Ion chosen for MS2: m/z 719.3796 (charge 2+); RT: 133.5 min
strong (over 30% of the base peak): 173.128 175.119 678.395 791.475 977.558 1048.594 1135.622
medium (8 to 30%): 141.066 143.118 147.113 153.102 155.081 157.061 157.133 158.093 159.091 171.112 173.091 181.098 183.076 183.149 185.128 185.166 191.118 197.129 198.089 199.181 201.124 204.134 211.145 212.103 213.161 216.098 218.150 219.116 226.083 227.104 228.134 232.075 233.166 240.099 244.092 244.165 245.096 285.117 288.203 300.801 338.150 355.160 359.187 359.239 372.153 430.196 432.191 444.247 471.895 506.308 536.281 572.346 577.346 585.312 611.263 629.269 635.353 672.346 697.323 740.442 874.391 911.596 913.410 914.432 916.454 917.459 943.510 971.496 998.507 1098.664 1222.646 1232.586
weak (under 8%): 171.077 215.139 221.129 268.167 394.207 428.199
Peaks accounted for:
y1 +R: 175.119
y2 +L: 288.203
y3 +A: 359.239
y4 +F: 506.308
y5 +A: 577.346
y6 +T: 678.395
y7 +L: 791.475
y8 +W: 977.558
y9 +A: 1048.594
y10 +S: 1135.622
y11 +S: 1222.646
b3 +GAS: 216.098
y1-NH3: 158.093
b3-H2O: 198.089
b4-H2O: 285.117
b5-H2O: 372.153
b7-H2O: 629.269
b10-H2O: 914.432
int(TA-H2O): 155.081
int(AL-CO): 157.133
int(TA): 173.091
int(AL): 185.128
int(LT-H2O): 197.129
int(LT): 215.139
imm. W: 159.091
Peptide: GASSSAWLTAFALR (0.99)
Molecular formula: C65H100N18O19; Calculated mass: 1436.7412 Da; Precursor mass error: +2.4 ppm; Matched intensity: 45%; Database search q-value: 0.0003; Precursor neutral mass: 1436.745 Da; Order not shown by the fragments: G1-S3

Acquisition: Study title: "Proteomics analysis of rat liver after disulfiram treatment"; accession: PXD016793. The analysed material came from Rattus norvegicus. The sample: strain: Sprague-Dawley; material: liver; treatment: disulfiram; dose: 100 mg/kg body weight; medium: standard diet; time: 12 weeks. Enzymatic digestion was performed using trypsin. Fragmentation by HCD; spectra measured on Q Exactive.